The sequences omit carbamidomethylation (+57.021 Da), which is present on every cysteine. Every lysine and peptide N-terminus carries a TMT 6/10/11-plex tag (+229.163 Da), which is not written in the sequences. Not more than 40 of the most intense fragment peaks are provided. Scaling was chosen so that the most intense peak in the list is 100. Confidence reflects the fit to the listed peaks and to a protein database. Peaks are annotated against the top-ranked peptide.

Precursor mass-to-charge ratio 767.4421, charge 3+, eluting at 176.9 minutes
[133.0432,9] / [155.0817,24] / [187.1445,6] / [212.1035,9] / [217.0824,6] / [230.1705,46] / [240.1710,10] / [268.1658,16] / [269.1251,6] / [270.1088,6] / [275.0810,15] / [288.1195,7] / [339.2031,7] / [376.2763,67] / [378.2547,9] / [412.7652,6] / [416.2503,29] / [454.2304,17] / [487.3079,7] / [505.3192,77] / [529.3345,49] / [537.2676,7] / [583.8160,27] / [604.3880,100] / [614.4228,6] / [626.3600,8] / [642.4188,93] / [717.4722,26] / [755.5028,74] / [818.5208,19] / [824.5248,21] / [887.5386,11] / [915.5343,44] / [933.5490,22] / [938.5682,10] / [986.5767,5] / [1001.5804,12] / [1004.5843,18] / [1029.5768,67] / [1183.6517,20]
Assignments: 376.2763 -> y(1), 505.3192 -> y(2), 604.3880 -> y(3), 717.4722 -> y(4), 818.5208 -> y(5), 933.5490 -> y(6), 1004.5843 -> y(7), 416.2503 -> b(1), 529.3345 -> b(2), 642.4188 -> b(3), 755.5028 -> b(4), 915.5343 -> b(5), 1029.5768 -> b(6), 1183.6517 -> b(8), 487.3079 -> y(2)-H2O, 986.5767 -> y(7)-H2O, 614.4228 -> a(3), 887.5386 -> a(5), 1001.5804 -> a(6), 155.0817 -> internal-PG, 212.1035 -> internal-NP, 217.0824 -> internal-DT, 268.1658 -> internal-PGL, 269.1251 -> internal-NPG, 270.1088 -> internal-ADT-H2O, 275.0810 -> internal-CN, 288.1195 -> internal-ADT, 339.2031 -> internal-PGLA, 454.2304 -> internal-PGLAD, 133.0432 -> immonium C(cam), 230.1705 -> intact tag
Assignment: WLLLCNPGLADTIVEK (prob. 0.99)
Matched intensity: 90%
Bond coverage: 14 of 15
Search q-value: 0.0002
Measured neutral mass: 2299.304 Da

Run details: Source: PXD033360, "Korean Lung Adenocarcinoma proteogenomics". Sample: Homo sapiens. Enzyme: trypsin. Which instrument and fragmentation? Q Exactive and HCD.